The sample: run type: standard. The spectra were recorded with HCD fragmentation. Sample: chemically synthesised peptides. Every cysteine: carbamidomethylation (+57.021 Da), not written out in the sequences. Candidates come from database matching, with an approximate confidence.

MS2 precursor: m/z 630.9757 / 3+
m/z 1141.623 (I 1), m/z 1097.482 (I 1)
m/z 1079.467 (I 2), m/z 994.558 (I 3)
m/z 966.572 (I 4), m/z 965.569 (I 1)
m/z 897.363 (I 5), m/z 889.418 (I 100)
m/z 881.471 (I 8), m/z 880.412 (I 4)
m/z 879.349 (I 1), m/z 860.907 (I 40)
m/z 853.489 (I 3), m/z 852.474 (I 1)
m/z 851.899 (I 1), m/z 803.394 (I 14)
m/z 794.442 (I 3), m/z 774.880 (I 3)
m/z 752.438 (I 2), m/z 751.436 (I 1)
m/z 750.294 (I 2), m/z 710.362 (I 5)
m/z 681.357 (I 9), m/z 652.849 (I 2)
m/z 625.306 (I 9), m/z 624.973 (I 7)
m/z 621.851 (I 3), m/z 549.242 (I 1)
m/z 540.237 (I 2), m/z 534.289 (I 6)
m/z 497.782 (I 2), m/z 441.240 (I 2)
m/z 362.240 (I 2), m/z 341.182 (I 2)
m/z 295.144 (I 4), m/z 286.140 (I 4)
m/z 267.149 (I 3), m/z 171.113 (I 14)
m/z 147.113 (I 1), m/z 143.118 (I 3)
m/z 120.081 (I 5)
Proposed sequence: IGDGEDYFLSLFGDSKK
Estimated probability: 99%
Modifications: none; Elemental formula: C86H127N19O29; Precursor error: +0.3 ppm; Share of listed intensity explained: 91%; Bond coverage: 14 of 16; Measured neutral mass: 1889.905 Da; Residues whose order the peaks leave open: G13-D14, S15-K16
Peaks accounted for:
y1	147.113
y3	362.240
y5	534.289
y6	681.357
y6(2+)	341.182
y7	794.442
y8	881.471
y8(2+)	441.240
y9	994.558
y9(2+)	497.782
y10	1141.623
y11(2+)	652.849
y12(2+)	710.362
y13(2+)	774.880
y14(2+)	803.394
y15(2+)	860.907
y16(2+)	889.418
b2	171.113
b3	286.140
b7	750.294
b8	897.363
b10	1097.482
y15-H2O(2+)	851.899
y16-H2O(2+)	880.412
b8-H2O	879.349
b10-H2O	1079.467
a2	143.118
p-H2O(3+)	624.973
p-NH3(3+)	625.306
imm. F	120.081